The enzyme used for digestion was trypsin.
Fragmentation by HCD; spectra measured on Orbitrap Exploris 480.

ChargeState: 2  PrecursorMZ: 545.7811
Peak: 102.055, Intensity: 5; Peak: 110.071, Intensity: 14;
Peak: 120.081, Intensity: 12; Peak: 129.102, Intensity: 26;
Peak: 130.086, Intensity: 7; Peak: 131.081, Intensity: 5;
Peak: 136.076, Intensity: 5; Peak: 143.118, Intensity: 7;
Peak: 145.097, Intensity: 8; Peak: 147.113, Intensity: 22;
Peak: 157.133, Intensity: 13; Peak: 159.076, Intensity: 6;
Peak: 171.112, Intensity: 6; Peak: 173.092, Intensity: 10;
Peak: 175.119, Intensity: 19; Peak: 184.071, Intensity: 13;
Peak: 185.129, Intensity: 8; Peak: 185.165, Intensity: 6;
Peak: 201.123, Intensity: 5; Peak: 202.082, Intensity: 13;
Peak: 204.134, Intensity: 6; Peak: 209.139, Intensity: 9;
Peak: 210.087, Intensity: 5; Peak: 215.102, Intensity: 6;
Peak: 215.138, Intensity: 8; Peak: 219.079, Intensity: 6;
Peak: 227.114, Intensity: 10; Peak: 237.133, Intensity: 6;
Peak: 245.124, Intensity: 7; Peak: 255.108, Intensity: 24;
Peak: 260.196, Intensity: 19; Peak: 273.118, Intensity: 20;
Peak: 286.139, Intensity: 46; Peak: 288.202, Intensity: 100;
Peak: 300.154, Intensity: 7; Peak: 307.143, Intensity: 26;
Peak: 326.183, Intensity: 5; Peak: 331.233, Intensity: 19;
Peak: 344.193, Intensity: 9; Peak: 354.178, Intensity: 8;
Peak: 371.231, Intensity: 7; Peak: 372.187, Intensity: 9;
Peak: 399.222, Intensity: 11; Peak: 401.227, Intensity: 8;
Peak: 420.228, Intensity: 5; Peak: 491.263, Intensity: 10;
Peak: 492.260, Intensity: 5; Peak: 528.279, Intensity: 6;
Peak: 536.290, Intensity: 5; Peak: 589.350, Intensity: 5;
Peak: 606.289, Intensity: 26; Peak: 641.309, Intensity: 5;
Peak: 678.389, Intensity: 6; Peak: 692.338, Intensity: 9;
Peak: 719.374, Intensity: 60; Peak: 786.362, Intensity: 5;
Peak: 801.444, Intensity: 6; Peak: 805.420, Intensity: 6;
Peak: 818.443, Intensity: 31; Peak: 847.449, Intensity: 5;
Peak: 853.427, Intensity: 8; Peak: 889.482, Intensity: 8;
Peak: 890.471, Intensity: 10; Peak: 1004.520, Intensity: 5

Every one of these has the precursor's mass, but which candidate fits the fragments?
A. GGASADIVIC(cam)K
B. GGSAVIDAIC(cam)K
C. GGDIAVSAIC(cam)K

B, peptide GGSAVIDAIC(cam)K. Matching the b and y ions to the spectrum gives 5 for A, 11 for B and 4 for C.

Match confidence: firm, 99%
Assigned peaks: 129.102 = y1-H2O, 130.086 = y1-NH3, 147.113 = y1, 184.071 = b3-H2O, 202.082 = b3, 245.124 = a4, 255.108 = b4-H2O, 273.118 = b4, 300.154 = internal IDA, 307.143 = y2, 344.193 = a5, 354.178 = b5-H2O, 372.187 = b5, 399.222 = internal AVID, 420.228 = y3, 491.263 = y4, 606.289 = y5, 719.374 = y6, 818.443 = y7, 889.482 = y8